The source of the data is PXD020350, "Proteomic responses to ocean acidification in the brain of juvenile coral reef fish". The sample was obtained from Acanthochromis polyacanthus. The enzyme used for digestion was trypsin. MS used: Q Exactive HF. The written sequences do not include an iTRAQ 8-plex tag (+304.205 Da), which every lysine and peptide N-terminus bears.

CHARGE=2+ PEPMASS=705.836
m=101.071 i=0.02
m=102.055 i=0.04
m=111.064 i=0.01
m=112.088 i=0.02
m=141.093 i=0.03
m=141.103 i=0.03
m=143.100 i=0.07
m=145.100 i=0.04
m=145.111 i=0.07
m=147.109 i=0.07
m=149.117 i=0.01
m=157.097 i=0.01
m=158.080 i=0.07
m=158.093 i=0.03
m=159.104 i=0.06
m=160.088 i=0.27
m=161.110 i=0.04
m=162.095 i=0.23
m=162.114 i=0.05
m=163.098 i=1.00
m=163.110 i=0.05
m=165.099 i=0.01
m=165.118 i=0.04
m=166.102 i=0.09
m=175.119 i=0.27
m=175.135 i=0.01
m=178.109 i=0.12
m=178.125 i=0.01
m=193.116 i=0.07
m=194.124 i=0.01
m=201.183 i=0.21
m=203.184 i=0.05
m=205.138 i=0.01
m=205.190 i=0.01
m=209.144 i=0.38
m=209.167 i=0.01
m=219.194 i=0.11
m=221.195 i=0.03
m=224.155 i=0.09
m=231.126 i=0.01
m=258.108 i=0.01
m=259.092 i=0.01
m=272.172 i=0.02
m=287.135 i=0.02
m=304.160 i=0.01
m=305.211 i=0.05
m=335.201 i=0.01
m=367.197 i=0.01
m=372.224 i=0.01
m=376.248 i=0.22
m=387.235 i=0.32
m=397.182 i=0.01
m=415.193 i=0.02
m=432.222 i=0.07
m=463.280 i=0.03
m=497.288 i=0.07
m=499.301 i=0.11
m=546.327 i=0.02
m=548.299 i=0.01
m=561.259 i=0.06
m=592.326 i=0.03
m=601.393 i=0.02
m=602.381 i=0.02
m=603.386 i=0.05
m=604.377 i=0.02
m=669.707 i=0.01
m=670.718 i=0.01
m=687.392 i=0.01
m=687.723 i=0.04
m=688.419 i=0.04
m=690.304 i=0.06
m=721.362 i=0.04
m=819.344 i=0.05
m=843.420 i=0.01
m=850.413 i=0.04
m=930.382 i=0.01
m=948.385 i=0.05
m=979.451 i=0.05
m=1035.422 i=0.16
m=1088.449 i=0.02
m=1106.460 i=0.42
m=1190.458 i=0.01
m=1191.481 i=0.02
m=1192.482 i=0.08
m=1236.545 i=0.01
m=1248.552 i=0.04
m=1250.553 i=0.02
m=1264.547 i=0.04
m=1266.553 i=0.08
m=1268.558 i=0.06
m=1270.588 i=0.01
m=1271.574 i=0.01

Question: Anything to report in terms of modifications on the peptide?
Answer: No, none.

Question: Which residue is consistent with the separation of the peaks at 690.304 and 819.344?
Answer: They sit 129.040 apart, and that matches glutamate (E) (residue mass 129.043).

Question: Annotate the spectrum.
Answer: [(175.12, "y1"), (304.16, "y2"), (432.22, "y3"), (561.26, "y4"), (690.30, "y5"), (819.34, "y6"), (948.39, "y7"), (1035.42, "y8"), (376.25, "b1"), (463.28, "b2"), (592.33, "b3"), (721.36, "b4"), (850.41, "b5"), (979.45, "b6"), (1236.55, "b8"), (158.09, "y1-NH3"), (287.14, "y2-NH3"), (415.19, "y3-NH3"), (930.38, "y7-H2O"), (101.07, "Imm-Q"), (102.06, "Imm-E"), (112.09, "Imm-R-NH3"), (305.21, "tag ion")]

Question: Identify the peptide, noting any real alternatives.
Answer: ASEEEEQER 99%

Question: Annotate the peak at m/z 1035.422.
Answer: The signal at m/z 1035.422 is annotated y8: the last 8 residues (SEEEEQER), charge 1+.

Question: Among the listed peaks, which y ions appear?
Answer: y1, y2, y3, y4, y5, y6, y7 and y8.